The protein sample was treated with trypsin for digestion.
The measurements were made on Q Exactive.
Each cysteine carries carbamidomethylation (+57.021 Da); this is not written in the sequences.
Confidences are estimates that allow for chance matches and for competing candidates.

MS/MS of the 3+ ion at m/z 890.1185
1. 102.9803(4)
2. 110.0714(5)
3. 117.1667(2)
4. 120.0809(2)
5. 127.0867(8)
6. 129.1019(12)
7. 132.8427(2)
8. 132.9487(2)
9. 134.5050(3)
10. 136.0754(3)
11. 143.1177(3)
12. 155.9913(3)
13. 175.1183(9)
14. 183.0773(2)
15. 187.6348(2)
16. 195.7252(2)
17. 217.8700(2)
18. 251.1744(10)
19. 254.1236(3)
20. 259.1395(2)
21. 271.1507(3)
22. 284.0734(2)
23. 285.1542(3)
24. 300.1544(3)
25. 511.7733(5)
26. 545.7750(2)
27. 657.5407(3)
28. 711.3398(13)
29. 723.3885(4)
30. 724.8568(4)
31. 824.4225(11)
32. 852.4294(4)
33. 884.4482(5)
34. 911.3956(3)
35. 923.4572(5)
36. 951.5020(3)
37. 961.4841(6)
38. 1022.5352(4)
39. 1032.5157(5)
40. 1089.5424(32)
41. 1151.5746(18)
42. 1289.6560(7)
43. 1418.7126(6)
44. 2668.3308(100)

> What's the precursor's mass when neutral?
Using (m/z − 1.00728) × 3, the mass is 2667.334 Da.

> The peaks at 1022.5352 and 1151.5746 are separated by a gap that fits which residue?
The gap equals 129.0394 and corresponds to glutamate (E), which has a residue mass of 129.0426.

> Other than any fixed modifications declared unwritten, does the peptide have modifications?
Yes. Reportable: acetylation on K9.

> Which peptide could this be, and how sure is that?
{"NRPGNALEK[+42.0106]EVESIGAHLNAYSTR": "99%"}

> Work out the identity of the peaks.
110.0714  immonium H
136.0754  immonium Y
143.1177  immonium K(ac)
175.1183  y1
254.1236  b2-17
259.1395  y2-17
271.1507  b2
300.1544  int. EK[+42.0106]
511.7733  b9^2
711.3398  y6
723.3885  b7
724.8568  b13-18^2
824.4225  y7
852.4294  b8
884.4482  parent-17^3
961.4841  y8
1022.5352  b9
1032.5157  y9
1089.5424  y10
1151.5746  b10
1289.6560  y12
2668.3308  parent

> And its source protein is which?
Cytochrome b-c1 complex subunit 1, mitochondrial (Uqcrc1, Q9CZ13), residues 103 to 126.

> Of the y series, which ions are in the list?
y1, y6, y7, y8, y9, y10 and y12.

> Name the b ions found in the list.
b2, b7, b8, b9 and b10.